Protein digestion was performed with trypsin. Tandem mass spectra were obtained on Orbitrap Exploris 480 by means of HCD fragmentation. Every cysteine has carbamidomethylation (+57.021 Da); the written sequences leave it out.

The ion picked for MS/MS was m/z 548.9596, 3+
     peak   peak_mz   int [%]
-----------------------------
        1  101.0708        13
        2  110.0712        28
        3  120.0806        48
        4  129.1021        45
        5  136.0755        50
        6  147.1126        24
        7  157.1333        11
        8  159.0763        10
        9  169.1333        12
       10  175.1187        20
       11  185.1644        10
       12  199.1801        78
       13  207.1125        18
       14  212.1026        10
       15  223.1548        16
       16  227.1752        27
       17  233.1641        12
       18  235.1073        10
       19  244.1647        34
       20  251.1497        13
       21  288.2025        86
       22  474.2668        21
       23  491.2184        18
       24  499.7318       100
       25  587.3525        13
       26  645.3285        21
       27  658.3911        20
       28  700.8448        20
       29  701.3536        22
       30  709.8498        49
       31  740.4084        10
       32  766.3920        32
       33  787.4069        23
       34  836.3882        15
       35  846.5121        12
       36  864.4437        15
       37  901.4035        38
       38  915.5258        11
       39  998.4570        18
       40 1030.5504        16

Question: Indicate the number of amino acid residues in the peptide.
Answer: Residues: 14.

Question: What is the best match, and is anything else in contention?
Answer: LLEMQDKEAIADLR, 99%

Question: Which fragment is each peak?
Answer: immonium Q (101.0708), y1 (175.1187), a2 (199.1801), b2 (227.1752), y2 (288.2025), y4 (474.2668), y5 (587.3525), y11++ (645.3285), y6 (658.3911), y12-H2O++ (700.8448), y12++ (709.8498), y13++ (766.3920), y8 (915.5258), y9 (1030.5504)